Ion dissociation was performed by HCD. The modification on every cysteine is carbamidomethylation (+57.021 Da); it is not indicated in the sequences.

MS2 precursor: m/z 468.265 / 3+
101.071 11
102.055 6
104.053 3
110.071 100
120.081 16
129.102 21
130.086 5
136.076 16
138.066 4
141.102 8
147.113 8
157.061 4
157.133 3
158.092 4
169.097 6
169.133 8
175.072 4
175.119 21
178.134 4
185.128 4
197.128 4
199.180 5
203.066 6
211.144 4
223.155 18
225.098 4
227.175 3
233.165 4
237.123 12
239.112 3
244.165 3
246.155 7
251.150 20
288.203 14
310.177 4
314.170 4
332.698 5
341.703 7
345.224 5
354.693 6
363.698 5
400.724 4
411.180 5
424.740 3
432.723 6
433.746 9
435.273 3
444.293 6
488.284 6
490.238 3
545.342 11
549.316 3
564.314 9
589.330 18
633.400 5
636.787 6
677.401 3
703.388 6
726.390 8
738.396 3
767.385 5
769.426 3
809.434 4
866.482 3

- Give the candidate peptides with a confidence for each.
  HLIAEIHTAEIR, probability 99%

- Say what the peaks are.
  102.055: imm E; 110.071: imm H; 157.133: internal-IA-CO; 158.092: y1-NH3; 175.119: y1; 185.128: internal-IA; 199.180: internal-LI-CO; 223.155: a2; 227.175: internal-LI; 239.112: internal-HT; 251.150: b2; 288.203: y2; 314.170: internal-IAE; 354.693: y6-H2O^2+; 363.698: y6^2+; 435.273: b4; 488.284: y4; 564.314: b5; 589.330: y5; 677.401: b6; 726.390: y6

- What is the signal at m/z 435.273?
  m/z 435.273 is labelled b4, which refers to the first 4 residues (HLIA), charge 1+.

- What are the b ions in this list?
  b2, b4, b5 and b6.